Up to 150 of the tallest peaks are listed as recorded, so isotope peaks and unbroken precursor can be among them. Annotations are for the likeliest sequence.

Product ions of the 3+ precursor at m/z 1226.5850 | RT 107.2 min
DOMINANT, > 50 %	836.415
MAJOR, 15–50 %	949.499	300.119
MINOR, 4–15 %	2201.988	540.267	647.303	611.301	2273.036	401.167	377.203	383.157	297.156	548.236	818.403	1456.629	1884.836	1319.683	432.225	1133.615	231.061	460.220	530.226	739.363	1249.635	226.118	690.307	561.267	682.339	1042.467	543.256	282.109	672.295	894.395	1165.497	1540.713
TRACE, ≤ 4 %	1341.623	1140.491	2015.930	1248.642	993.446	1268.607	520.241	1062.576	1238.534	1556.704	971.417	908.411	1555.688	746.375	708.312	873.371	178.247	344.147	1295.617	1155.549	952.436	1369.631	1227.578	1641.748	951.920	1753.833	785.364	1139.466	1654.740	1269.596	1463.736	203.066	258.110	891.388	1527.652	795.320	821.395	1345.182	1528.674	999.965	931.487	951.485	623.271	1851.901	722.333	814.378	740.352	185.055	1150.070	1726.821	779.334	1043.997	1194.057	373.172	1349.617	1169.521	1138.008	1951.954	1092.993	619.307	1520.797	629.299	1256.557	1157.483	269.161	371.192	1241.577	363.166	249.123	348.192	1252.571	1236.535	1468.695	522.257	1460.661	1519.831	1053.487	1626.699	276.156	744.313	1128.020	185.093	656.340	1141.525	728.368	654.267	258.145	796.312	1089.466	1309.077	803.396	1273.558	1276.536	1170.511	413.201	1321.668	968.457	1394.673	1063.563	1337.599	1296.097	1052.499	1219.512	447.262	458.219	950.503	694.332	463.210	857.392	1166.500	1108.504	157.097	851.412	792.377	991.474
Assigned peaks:
y2 276.156
y3 377.203
y4 540.267
y5 611.301
y6 682.339
y7 739.363
y8 836.415
y9 949.499
y10 1062.576
y11 1133.615
y12 1248.642
y13 1319.683
b2 231.061
b3 344.147
b7 744.313
b11 1252.571
y2-18 258.145
y4-18 522.257
y7-17 722.333
y8-18 818.403
y9-18 931.487
y21-17^2+ 1043.997
b8-18 873.371
a2 203.066
internal PS-28 157.097
internal PS 185.093
internal PGA 226.118
internal TF 249.123
internal ADA 258.110
internal PSD-18 282.109
internal PGAA 297.156
internal PSD 300.119
internal TFV 348.192
internal FGAS 363.166
internal IADA 371.192
internal PSDT 401.167
internal DLPS 413.201
internal TFVV 447.262
internal PGAAY 460.220
internal PSDTF 548.236
internal PGAAYT 561.267
internal PSDTFV 647.303
y9 13C 950.503
y12 13C 1249.635
Sequence: DDLPSDTFVVYQGHHGDFGASIADAILPGAAYTEK
Conf.: 90%
Mods: none
Calculated monoisotopic mass: 3676.7322 Da
Measured neutral mass: 3676.733 Da

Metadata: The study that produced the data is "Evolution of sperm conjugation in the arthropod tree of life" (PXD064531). Recorded for this sample: organism: Cuerna striata; material: spermatostyles (pooled from several males); extract: SDS-PAGE gel slice, in-gel tryptic digest; fraction: gel slice 2. Proteins were cut into peptides with trypsin. Tandem mass spectra were obtained on Orbitrap Fusion Lumos.